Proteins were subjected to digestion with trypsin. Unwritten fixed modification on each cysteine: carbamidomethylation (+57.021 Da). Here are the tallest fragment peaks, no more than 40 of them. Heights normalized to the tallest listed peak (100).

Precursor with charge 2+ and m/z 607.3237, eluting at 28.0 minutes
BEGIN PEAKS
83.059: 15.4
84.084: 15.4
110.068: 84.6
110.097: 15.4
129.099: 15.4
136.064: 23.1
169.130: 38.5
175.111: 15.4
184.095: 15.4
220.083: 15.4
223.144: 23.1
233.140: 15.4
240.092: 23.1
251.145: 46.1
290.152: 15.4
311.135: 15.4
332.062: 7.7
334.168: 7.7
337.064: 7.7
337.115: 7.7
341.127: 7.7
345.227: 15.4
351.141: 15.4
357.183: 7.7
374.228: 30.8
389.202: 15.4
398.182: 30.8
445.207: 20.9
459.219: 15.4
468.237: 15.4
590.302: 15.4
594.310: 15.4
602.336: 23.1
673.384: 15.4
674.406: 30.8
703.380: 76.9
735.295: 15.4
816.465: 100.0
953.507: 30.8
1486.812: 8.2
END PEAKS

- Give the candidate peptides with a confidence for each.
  {"M[+15.9949]LHLTVEQAR": "very strong, 99%"}

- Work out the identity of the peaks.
  233.140 -> a2 | 357.183 -> y3-NH3 | 374.228 -> y3 | 398.182 -> b3 | 594.310 -> b5-H2O | 602.336 -> y5 | 703.380 -> y6 | 816.465 -> y7 | 953.507 -> y8